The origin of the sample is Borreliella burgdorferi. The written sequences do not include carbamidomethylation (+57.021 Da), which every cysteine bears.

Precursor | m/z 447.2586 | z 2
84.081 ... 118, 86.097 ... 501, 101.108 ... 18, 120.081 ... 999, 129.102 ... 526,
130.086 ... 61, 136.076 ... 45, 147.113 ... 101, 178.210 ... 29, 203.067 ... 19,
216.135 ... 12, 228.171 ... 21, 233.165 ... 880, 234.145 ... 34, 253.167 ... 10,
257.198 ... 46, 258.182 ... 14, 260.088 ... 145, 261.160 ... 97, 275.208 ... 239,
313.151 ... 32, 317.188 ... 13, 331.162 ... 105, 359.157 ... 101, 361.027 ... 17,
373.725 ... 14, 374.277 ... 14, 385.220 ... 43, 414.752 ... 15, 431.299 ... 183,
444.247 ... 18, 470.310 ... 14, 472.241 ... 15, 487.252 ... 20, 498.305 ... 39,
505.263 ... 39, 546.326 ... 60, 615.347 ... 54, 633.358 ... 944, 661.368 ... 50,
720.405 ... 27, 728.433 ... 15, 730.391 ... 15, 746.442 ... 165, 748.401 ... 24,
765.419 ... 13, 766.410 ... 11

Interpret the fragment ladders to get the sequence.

Precursor record: m/z 447.2586 | charge 2+ | neutral mass 892.503 Da.

y ions: C-terminus first, starting mass water plus a proton (19.018):
y1 147.113: +128.095 = K
y2 275.208: +128.095 = K
y4 505.263: +230.055 = tentatively D + D
y5 633.358: +128.095 = K
y6 746.442: +113.084 = L/I
Step from the final y ion to the whole peptide (MH+): 147.07 = F

Reading, N- to C-terminus: FLK[230.055]KK (unresolved stretches are given as masses). Read L as L or I.

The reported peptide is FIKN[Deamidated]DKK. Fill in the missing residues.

N[Deamidated]D weighs 230.054, for the gap of 230.055.
Calculated mass 892.502 Da; observed 892.503 Da.

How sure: 99%
Peak assignments: y1+ = 147.113; y2+ = 275.208; y4+ = 505.263; y5+ = 633.358; y6+ = 746.442; y6++ = 373.725; b2+ = 261.160; y1-H2O+ = 129.102; y1-NH3+ = 130.086; y2-H2O+ = 257.198; y2-NH3+ = 258.182; y5-H2O+ = 615.347; y6-H2O+ = 728.433; b4-NH3+ = 487.252; a2+ = 233.165; internal KN[Deamidated]D = 359.157; internal IKN[Deamidated]D = 472.241; immonium K-NH3 = 84.081; immonium L/I = 86.097; immonium K = 101.108; immonium F = 120.081